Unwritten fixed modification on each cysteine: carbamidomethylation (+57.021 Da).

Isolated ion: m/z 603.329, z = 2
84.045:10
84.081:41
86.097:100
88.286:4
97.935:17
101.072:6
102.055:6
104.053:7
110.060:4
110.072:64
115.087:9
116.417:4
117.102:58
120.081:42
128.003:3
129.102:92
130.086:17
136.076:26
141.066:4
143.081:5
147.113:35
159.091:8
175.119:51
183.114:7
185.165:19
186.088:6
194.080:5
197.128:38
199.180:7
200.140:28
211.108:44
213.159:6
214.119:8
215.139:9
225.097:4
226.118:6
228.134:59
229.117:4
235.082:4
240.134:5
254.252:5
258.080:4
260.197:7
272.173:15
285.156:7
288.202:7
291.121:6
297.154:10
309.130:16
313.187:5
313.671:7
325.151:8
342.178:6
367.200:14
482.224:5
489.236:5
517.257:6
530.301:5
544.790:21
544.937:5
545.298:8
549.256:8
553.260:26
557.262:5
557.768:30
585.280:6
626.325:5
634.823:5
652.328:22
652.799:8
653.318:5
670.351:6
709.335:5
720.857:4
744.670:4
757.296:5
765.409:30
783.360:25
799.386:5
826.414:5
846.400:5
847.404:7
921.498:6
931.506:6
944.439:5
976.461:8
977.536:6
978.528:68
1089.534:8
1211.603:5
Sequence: VQGGVIVAN[Deamidated]GYK
Estimated confidence: 0.99
Modifications: deamidation on N9; Formula: C54H88N14O17; Theoretical neutral mass: 1204.6452 Da; Backbone bonds with an ion: 9 of 11; Protein match: 3-keto-disaccharide hydrolase domain-containing protein (NEMVEDRAFT_v1g246689, A7SQ30); Residues: 360-371; Organism: Nematostella vectensis; Measured neutral mass: 1204.643 Da
Matched peaks: {"84.05": "imm Q-NH3", "84.08": "imm K-NH3", "86.10": "imm L/I", "101.07": "imm Q", "129.10": "y1-H2O", "130.09": "y1-NH3", "136.08": "imm Y", "147.11": "y1", "200.14": "a2", "211.11": "b2-NH3", "214.12": "internal GGV", "228.13": "b2", "285.16": "b3", "325.15": "b4-NH3", "342.18": "b4", "367.20": "y3", "482.22": "y4", "553.26": "y5", "652.33": "y6", "765.41": "y7", "921.50": "y9", "978.53": "y10"}

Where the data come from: Sample from Nematostella vectensis. Peptides were produced with trypsin as the protease. How were the spectra acquired? On Q Exactive, using HCD.